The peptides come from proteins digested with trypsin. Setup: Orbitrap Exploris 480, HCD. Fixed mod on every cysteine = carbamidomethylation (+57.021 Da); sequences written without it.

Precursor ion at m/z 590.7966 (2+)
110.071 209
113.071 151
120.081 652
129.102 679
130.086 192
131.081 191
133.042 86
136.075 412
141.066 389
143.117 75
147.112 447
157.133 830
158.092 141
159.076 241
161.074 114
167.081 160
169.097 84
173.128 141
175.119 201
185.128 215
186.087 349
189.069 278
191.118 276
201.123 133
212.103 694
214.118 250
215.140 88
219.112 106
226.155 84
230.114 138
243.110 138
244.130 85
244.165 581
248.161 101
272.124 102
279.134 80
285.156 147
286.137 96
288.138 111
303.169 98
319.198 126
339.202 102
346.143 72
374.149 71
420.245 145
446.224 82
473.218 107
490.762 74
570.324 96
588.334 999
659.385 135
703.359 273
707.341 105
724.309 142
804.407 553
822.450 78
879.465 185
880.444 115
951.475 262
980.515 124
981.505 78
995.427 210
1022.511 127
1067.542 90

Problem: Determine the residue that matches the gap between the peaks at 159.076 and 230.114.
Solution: A difference of 71.038 is observed; it matches alanine (A), residue mass 71.037.

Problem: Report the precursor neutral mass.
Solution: From (m/z − 1.00728) × 2 we get 1179.579 Da.

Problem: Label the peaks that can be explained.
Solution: 147.112 = y1 | 248.161 = y2 | 319.198 = y3 | 420.245 = y4 | 588.334 = y6 | 703.359 = y7 | 804.407 = y8 | 951.475 = y9 | 1022.511 = y10 | 159.076 = b2 | 230.114 = b3 | 129.102 = y1-H2O | 130.086 = y1-NH3 | 570.324 = y6-H2O | 141.066 = b2-H2O | 212.103 = b3-H2O | 131.081 = a2 | 169.097 = int(PA) | 191.118 = int(AF-CO) | 219.112 = int(AF) | 244.130 = int(ATA) | 120.081 = Imm-F

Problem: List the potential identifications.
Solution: GTAFTDPATATK (very high)